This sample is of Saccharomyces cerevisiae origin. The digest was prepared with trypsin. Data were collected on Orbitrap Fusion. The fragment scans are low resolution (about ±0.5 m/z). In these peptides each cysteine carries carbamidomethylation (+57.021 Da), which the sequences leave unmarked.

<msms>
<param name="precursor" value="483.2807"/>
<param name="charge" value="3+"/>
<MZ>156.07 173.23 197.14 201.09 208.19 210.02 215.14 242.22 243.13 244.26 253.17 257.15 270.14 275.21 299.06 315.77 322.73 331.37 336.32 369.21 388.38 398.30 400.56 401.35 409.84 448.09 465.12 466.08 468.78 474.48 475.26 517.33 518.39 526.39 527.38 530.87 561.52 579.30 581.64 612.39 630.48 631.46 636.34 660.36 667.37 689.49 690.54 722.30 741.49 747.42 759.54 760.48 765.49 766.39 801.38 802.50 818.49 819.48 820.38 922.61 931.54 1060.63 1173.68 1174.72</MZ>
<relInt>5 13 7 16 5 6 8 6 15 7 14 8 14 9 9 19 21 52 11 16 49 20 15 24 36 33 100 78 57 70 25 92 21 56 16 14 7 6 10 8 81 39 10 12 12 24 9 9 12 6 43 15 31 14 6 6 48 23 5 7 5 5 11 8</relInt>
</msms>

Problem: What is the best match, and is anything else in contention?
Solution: LRQQYEIELKK (confidence 0.99)

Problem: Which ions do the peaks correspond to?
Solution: a2+ (242.22), b2-NH3+ (253.17), b2+ (270.14), y2+ (275.21), y5++ (315.77), b5-H2O++ (336.32), y3+ (388.38), b3+ (398.30), b6++ (409.84), y4+ (517.33), y4+ isotope (518.39), b4+ (526.39), b4+ isotope (527.38), b8++ (530.87), y5+ (630.48), y5+ isotope (631.46), b5+ (689.49), b5+ isotope (690.54), y6-H2O+ (741.49), y6+ (759.54), y6+ isotope (760.48), b6-NH3+ (801.38), b6+ (818.49), b6+ isotope (819.48), y7+ (922.61), b7+ (931.54), b8+ (1060.63), b9+ (1173.68), b9+ isotope (1174.72)

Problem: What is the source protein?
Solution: SWI/SNF chromatin-remodeling complex subunit SWI1 (SWI1, P09547), residues 641 to 651.

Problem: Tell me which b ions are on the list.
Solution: b2, b3, b4, b5, b6, b7, b8 and b9.

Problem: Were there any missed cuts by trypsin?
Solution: Missed cleavages: 2; C-terminal to R2 and K10.